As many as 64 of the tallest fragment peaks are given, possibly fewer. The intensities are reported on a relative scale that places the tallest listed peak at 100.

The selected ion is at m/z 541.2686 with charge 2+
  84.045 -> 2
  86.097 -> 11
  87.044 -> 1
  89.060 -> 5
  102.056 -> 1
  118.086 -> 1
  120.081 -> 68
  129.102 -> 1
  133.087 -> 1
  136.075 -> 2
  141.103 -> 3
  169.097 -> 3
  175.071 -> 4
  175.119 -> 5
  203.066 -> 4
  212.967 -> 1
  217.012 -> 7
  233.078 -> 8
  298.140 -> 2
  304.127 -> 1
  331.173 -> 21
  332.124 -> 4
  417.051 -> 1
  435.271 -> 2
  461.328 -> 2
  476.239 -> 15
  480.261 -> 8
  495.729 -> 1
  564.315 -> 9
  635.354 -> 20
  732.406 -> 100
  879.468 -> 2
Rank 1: DSFPAELFR, 99%
Explained intensity: 75%
Bond coverage: 6 of 8
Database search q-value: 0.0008
Organism: Homo sapiens
Precursor neutral mass: 1080.523 Da
Order taken from the database: D1-S2, L7-F8
Fragment matches:
m/z 175.119: y1
m/z 435.271: y3
m/z 564.315: y4
m/z 635.354: y5
m/z 732.406: y6
m/z 879.468: y7
m/z 203.066: b2
m/z 332.124: b3-H2O
m/z 175.071: a2
m/z 141.103: internal PA-CO
m/z 169.097: internal PA
m/z 298.140: internal PAE
m/z 84.045: immonium E-H2O
m/z 86.097: immonium L/I
m/z 102.056: immonium E
m/z 120.081: immonium F

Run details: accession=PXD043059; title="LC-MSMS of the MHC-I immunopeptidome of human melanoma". Sample from Homo sapiens. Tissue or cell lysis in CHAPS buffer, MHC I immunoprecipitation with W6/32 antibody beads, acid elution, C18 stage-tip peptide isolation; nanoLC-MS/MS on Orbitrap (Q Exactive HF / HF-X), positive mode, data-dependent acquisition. Sample conditions: extract: MHC class I immunoprecipitated peptides. Digestion protocol: none (no protease).